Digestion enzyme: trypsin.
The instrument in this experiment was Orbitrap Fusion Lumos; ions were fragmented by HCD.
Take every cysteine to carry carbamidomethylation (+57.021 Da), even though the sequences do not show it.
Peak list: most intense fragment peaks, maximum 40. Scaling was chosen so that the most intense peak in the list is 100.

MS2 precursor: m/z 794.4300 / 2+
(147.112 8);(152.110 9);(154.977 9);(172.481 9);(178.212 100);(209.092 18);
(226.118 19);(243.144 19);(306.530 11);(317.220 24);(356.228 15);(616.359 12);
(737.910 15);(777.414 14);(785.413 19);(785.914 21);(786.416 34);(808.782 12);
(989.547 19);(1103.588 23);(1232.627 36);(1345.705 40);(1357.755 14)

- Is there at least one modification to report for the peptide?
  The answer is yes: a diglycine remnant of ubiquitin on K6.

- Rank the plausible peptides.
  NKLENK(gg)MEGIGLK
Confidence in the match: confident, 99%
Runners-up: n/a

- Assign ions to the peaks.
  y11 1345.705 | y10 1232.627 | prec-NH3++ iso1 786.416 | y3 317.220 | y9 1103.588 | prec-NH3++ 785.914 | y8 989.547 | b2-NH3 226.118 | prec-H2O++ 785.413 | b2 243.144 | b3 356.228 | y6 616.359 | y1 147.112

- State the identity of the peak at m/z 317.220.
  The ion at m/z 317.220 is y3, corresponding to the last 3 residues (GLK), charge 1+.

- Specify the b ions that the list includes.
  b2 and b3.

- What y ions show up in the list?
  y1, y3, y6, y8, y9, y10 and y11.